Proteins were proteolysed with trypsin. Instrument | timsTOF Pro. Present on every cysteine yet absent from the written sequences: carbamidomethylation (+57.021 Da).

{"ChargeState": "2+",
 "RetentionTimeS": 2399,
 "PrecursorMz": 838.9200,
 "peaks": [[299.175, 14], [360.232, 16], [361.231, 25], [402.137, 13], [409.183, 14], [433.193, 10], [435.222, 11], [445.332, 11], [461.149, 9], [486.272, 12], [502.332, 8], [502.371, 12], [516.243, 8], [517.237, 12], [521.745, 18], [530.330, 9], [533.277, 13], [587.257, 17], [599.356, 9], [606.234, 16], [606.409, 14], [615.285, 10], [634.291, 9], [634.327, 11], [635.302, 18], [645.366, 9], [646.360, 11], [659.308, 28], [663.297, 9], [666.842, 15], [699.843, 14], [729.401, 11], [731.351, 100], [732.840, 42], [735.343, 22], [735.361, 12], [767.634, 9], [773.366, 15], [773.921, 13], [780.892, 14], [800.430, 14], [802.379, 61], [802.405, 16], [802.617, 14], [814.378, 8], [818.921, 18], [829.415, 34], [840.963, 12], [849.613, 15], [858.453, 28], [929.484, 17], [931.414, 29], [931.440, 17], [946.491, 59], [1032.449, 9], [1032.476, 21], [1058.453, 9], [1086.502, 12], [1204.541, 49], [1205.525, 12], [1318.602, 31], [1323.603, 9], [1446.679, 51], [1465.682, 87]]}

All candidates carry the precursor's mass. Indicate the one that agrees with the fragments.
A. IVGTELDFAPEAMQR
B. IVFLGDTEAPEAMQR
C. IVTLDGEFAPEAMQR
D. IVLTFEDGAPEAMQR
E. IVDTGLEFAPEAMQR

B.

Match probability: 0.99
Fragment assignments: 360.232 [b3], 530.330 [b5], 634.291 [y5], 645.366 [b6], 659.308 [y12++], 731.351 [y6], 732.840 [y13++], 773.366 [y14-H2O++], 802.379 [y7], 931.440 [y8], 946.491 [b9], 1032.476 [y9], 1204.541 [y11], 1446.679 [y13-H2O]